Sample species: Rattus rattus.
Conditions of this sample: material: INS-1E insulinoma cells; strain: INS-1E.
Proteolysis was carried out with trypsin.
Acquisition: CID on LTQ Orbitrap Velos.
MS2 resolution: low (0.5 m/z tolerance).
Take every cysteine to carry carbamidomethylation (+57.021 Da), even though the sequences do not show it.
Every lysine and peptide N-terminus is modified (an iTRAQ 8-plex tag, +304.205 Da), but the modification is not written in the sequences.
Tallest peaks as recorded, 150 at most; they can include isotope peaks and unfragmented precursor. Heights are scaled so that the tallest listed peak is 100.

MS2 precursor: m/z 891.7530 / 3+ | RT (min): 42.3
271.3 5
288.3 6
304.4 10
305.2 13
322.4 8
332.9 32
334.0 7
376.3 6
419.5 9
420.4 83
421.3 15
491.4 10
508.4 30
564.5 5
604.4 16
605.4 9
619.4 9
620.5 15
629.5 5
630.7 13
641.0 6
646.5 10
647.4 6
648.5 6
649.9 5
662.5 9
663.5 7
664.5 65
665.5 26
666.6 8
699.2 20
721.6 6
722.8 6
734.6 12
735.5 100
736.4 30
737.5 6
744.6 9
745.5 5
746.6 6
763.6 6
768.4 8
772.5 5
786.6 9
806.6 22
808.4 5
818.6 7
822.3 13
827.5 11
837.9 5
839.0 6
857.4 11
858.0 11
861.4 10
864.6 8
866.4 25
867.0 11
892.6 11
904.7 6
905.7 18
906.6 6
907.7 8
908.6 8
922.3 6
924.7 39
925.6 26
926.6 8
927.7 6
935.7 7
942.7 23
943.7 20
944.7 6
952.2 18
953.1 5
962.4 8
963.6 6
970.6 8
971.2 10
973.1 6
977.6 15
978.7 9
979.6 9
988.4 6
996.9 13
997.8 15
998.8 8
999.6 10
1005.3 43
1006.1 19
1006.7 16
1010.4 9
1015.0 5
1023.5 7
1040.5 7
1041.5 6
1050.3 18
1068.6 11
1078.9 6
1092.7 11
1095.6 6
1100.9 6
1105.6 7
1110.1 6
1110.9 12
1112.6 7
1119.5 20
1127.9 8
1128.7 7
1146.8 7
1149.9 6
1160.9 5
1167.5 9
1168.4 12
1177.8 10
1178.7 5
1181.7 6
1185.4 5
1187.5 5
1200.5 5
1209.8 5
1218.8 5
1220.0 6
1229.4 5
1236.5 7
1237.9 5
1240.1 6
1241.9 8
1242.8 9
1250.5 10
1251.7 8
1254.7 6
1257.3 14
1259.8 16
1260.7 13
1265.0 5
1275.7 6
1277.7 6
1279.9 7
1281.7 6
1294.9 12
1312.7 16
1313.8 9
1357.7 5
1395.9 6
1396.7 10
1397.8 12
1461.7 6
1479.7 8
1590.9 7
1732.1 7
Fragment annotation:
288.3 y2 +LR
304.4 y4^2 +YR
664.5 y5 +G
332.9 y5^2
942.7 y7 +YD
1277.7 y10 +GYD
1127.9 y19^2
420.4 b1 +D
491.4 b2 +A
620.5 b3 +E
735.5 b4 +D
806.6 b5 +A
905.7 b6 +V
1068.6 b7 +Y
1281.7 b9 +GR
1396.7 b10 +D
699.2 b10^2
1732.1 b13 +GYD
1005.3 b15^2 +YD
1250.5 b19^2
271.3 y2-NH3
646.5 y5-H2O
924.7 y7-H2O
1259.8 y10-H2O
421.3 b1 13C
665.5 y5 13C
736.4 b4 13C
906.6 b6 13C
1260.7 y10-H2O 13C
Best hit: DAEDAVYGRDGYDYDGYRLR - high, 99%
PTMs: only the fixed ones
Calculated monoisotopic mass: 2672.2410 Da
Precursor mass error: -1.4 ppm
Bonds covered: 14 of 19